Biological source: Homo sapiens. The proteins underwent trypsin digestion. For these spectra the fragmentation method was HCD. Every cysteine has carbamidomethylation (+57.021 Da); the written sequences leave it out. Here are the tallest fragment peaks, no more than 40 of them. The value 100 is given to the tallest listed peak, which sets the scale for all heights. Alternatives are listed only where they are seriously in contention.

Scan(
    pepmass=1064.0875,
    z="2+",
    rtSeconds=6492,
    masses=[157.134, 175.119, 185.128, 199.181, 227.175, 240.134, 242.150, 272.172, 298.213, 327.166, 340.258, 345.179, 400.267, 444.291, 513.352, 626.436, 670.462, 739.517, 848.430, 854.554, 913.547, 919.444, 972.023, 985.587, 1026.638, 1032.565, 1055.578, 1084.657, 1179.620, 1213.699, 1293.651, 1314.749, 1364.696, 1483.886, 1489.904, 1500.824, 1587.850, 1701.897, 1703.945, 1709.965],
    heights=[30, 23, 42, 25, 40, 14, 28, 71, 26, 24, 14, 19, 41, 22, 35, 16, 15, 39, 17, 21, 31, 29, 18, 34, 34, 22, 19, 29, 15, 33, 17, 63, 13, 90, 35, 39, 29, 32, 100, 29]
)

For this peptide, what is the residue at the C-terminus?
Arginine (R).

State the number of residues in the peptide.
The peptide is 18 residues long.

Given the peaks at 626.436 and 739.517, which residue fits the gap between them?
The match is leucine or isoleucine (L/I): gap 113.081, residue mass 113.084.

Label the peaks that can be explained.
{"a2": 157.134, "y1": 175.119, "b2": 185.128, "int. IL-28": 199.181, "int. IL": 227.175, "int. LQ": 242.150, "y2": 272.172, "b3": 298.213, "int. LIL": 340.258, "y3": 400.267, "y4": 513.352, "y5": 626.436, "y6": 739.517, "y7": 854.554, "y16(2+)": 972.023, "y8": 985.587, "parent-17(2+)": 1055.578, "y9": 1084.657, "y10": 1213.699, "y11": 1314.749, "y12": 1500.824, "y13": 1587.850, "y14": 1701.897}

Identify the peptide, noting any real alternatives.
AILQNSWTEVMDLILKPR
Certainty: 0.99

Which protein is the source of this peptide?
Pseudouridylate synthase 7 homolog (PUS7, Q96PZ0), residues 393 to 410.

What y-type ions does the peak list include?
y1, y2, y3, y4, y5, y6, y7, y8, y9, y10, y11, y12, y13, y14 and y16.

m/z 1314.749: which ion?
m/z 1314.749: y11, the last 11 residues (TEVMDLILKPR), charge 1+.

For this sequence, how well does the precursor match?
Theoretical m/z = 1064.0852, thus error = +2.2 ppm.